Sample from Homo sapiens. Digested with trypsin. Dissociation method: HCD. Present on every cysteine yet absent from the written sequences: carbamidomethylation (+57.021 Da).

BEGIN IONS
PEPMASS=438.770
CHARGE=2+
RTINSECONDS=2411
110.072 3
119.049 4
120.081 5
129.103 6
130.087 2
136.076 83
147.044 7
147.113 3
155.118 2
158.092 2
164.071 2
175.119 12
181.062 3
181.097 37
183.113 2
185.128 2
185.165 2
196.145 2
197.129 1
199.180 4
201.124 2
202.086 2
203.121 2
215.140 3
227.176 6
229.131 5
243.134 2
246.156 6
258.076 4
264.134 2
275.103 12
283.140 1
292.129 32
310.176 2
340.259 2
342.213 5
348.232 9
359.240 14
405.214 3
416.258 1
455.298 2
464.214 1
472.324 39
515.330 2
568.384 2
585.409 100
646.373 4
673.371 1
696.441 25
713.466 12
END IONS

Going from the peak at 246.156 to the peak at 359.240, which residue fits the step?
The gap is 113.084, which matches leucine or isoleucine (L/I), residue mass 113.084.

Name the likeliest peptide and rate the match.
YQIILAR - firm

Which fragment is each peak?
* 585.409 = y5
* 136.076 = Y immonium
* 472.324 = y4
* 292.129 = b2
* 696.441 = y6-NH3
* 359.240 = y3
* 713.466 = y6
* 275.103 = b2-NH3
* 175.119 = y1
* 227.176 = int. II
* 246.156 = y2
* 342.213 = y3-NH3
* 229.131 = y2-NH3
* 199.180 = int. II-CO
* 405.214 = b3
* 158.092 = y1-NH3
* 340.259 = int. IIL
* 264.134 = a2
* 185.128 = int. LA
* 568.384 = y5-NH3
* 455.298 = y4-NH3

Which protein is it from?
Fanconi anemia group M protein (FANCM, Q8IYD8), residues 332 to 338.

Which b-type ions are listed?
b2 and b3.

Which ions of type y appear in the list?
y1, y2, y3, y4, y5 and y6.

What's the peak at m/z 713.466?
The peak at m/z 713.466 is assigned to y6, which represents the last 6 residues (QIILAR), charge 1+.